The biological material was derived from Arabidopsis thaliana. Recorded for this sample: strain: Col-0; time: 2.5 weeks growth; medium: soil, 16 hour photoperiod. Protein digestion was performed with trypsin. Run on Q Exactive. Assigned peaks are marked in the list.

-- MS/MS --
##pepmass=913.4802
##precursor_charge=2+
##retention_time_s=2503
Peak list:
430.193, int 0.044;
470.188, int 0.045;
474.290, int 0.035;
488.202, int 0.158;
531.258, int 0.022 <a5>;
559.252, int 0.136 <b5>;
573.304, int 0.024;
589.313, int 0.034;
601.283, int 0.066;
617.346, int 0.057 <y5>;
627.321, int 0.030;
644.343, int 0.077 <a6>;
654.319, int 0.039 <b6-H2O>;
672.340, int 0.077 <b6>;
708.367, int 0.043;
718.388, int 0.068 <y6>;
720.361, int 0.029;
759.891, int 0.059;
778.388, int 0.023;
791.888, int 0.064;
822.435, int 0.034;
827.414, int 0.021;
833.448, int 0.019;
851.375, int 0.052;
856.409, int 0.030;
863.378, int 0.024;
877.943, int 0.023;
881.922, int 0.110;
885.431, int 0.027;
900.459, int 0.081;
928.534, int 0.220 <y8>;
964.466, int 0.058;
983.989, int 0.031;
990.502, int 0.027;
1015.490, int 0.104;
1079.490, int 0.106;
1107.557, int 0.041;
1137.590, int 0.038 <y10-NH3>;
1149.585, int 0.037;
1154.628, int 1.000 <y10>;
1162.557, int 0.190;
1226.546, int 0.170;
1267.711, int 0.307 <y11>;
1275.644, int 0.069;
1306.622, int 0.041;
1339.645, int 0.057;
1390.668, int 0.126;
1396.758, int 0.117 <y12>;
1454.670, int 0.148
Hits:
#1 APNFELPEPLTGNLWK: 90%
Chemical formula: C86H128N20O24; Calculated monoisotopic mass: 1824.9410 Da; Share of listed intensity explained: 49%; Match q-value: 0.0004; Order not shown by the fragments: A1-F4, P7-E8, P9-L10, G12-K16